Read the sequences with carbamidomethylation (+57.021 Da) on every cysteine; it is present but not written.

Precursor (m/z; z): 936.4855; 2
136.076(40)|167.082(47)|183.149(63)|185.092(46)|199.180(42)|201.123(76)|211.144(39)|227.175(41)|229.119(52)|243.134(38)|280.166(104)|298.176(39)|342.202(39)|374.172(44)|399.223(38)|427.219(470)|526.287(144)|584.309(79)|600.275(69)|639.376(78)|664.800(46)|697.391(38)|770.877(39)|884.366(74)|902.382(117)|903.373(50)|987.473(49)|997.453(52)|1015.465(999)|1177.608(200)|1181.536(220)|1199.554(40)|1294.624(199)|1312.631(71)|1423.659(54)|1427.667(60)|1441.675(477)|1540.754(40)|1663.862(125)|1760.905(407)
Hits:
- FGAHCESLLPSIEVLLS (85%)
Formula: C84H134N20O26S | Precursor error: +3.5 ppm | Matched intensity: 76% | Bond coverage: 6 of 16 | From protein: Coatomer subunit gamma (NEMVEDRAFT_v1g186367, A7S6Q5) | Location: 498-514 | Organism: Nematostella vectensis | Observed mass: 1870.956 Da | Cleavage: one end was not made by the enzyme | Order not shown by the fragments: F1-L8, P10-S11, L15-S17
Interpreted peaks:
136.076(40) "n/a"|167.082(47) "PS-H2O internal"|183.149(63) "LP-CO internal"|185.092(46) "PS internal"|199.180(42) "LL-CO internal"|201.123(76) "y2-H2O"|211.144(39) "LP internal"|227.175(41) "LL internal"|229.119(52) "EV internal"|243.134(38) "IE internal"|280.166(104) "LPS-H2O internal"|298.176(39) "LPS internal"|342.202(39) "IEV internal"|374.172(44) "n/a"|399.223(38) "n/a"|427.219(470) "PSIE internal"|526.287(144) "PSIEV internal"|584.309(79) "n/a"|600.275(69) "b11 2+"|639.376(78) "n/a"|664.800(46) "n/a"|697.391(38) "n/a"|770.877(39) "b14 2+"|884.366(74) "b8-H2O"|902.382(117) "b8"|903.373(50) "n/a"|987.473(49) "a9"|997.453(52) "b9-H2O"|1015.465(999) "b9"|1177.608(200) "n/a"|1181.536(220) "b11-H2O"|1199.554(40) "b11"|1294.624(199) "b12-H2O"|1312.631(71) "b12"|1423.659(54) "b13-H2O"|1427.667(60) "n/a"|1441.675(477) "b13"|1540.754(40) "b14"|1663.862(125) "n/a"|1760.905(407) "n/a"

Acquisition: The sample is from Nematostella vectensis. Protease for the digest: trypsin. The data come from Q Exactive. Fragments with a clear isotope pattern were recalculated as singly charged ions.